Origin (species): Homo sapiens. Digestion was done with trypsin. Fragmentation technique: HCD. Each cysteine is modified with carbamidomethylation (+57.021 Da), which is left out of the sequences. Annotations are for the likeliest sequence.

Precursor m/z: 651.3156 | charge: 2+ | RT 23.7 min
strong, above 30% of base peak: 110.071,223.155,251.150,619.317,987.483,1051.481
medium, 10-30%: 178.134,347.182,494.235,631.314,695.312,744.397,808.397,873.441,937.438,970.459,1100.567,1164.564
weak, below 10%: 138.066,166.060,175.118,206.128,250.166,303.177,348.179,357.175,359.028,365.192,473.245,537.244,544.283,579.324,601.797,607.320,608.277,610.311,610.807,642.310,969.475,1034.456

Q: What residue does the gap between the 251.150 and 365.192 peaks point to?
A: The peaks are 114.042 apart, matching asparagine (N) with residue mass 114.043.

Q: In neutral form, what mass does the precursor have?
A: 1300.617 Da, found by subtracting 1.00728 from the m/z and multiplying the difference by 2.

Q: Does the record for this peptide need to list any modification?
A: Yes, it is modified: oxidation on M9.

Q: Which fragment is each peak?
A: 175.118: y1 +R, 303.177: y2 +Q, 537.244: y4 +SM(ox), 608.277: y5 +A, 695.312: y6 +S, 808.397: y7 +L, 937.438: y8 +E, 1051.481: y9 +N, 1164.564: y10 +L, 251.150: b2 +HL, 365.192: b3 +N, 494.235: b4 +E, 607.320: b5 +L, 473.245: y4-CH4SO, 544.283: y5-CH4SO, 631.314: y6-CH4SO, 744.397: y7-CH4SO, 873.441: y8-CH4SO, 987.483: y9-CH4SO, 1034.456: y9-NH3, 1100.567: y10-CH4SO, 347.182: b3-H2O, 223.155: a2, 579.324: a5, 619.317: parent-CH4SO++, 642.310: parent-H2O++, 357.175: LNE internal, 110.071: H immonium

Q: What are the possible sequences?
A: HLNELSASM(ox)QR, secure, 99%

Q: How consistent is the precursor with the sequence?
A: The error is -2.1 ppm relative to the theoretical m/z of 651.3170.